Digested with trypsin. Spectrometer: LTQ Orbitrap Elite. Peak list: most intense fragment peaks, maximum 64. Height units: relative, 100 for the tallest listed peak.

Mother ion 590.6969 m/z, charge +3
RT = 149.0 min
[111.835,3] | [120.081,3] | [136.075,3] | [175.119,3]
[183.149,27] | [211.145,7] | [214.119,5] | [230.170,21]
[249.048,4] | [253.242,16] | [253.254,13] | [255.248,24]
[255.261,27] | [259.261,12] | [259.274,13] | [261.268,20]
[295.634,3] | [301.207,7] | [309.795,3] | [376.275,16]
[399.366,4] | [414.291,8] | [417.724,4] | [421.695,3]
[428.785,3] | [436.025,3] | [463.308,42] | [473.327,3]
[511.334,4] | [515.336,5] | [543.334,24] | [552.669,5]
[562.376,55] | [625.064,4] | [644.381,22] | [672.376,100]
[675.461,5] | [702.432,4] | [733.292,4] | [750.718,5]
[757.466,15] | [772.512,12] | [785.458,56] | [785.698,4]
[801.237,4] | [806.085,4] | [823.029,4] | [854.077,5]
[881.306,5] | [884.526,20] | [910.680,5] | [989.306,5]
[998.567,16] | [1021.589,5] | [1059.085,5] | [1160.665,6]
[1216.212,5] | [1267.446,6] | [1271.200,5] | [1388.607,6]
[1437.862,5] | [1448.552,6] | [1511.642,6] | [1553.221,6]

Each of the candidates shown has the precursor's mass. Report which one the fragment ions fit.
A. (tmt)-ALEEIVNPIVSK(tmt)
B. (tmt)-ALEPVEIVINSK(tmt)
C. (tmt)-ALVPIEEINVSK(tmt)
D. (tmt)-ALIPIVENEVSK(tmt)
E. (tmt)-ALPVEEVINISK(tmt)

A; (tmt)-ALEEIVNPIVSK(tmt).

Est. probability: 99%
Ion assignments: internal PI-CO = 183.149, internal PI = 211.145, internal VN = 214.119, cleaved tag = 230.170, b1 = 301.207, y1 = 376.275, b2 = 414.291, y2 = 463.308, a3 = 515.336, b3 = 543.334, y3 = 562.376, a4 = 644.381, b4 = 672.376, y4 = 675.461, a5 = 757.466, y5 = 772.512, b5 = 785.458, b6 = 884.526, b7 = 998.567